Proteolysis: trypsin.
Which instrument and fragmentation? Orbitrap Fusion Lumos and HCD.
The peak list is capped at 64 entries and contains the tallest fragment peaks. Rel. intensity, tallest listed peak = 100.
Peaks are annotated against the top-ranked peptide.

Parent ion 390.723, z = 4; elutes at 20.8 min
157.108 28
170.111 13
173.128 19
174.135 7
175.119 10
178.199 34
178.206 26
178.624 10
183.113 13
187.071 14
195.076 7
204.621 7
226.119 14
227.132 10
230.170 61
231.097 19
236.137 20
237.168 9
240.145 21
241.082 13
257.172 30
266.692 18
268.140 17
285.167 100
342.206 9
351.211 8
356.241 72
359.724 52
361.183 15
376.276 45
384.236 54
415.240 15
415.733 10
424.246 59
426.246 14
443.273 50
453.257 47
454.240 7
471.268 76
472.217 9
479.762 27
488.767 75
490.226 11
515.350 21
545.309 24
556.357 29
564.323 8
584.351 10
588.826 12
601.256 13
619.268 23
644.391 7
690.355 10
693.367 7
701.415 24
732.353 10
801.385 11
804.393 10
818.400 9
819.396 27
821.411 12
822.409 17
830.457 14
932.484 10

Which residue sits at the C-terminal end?
Lysine, written K.

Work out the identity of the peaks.
285.167 -> b2+, 471.268 -> b4+, 488.767 -> y6++, 356.241 -> a3+, 230.170 -> whole tag, 424.246 -> y5++, 384.236 -> b3+, 359.724 -> y4++, 443.273 -> a4+, 453.257 -> b4-H2O+, 376.276 -> y1+, 257.172 -> a2+, 556.357 -> a5+, 479.762 -> y6-H2O++, 545.309 -> y7++, 701.415 -> y4-NH3+, 515.350 -> y2-NH3+, 236.137 -> b4++, 266.692 -> y2++, 268.140 -> b2-NH3+, 415.240 -> y5-H2O++, 830.457 -> y5-NH3+, 187.071 -> internal EG, 588.826 -> y8++, 415.733 -> y5-NH3++, 584.351 -> b5+, 227.132 -> b4-H2O++, 472.217 -> internal EGER, 351.211 -> y4-NH3++, 454.240 -> b4-NH3+, 644.391 -> y3-NH3+

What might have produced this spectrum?
  RQVSIEEGERK[+229.1629] (0.99)

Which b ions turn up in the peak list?
b2, b3, b4 and b5.

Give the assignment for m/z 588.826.
The peak at m/z 588.826 is assigned to y8++, which represents the last 8 residues (SIEEGERK), charge 2+.

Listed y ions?
y1, y2, y4, y5, y6, y7 and y8.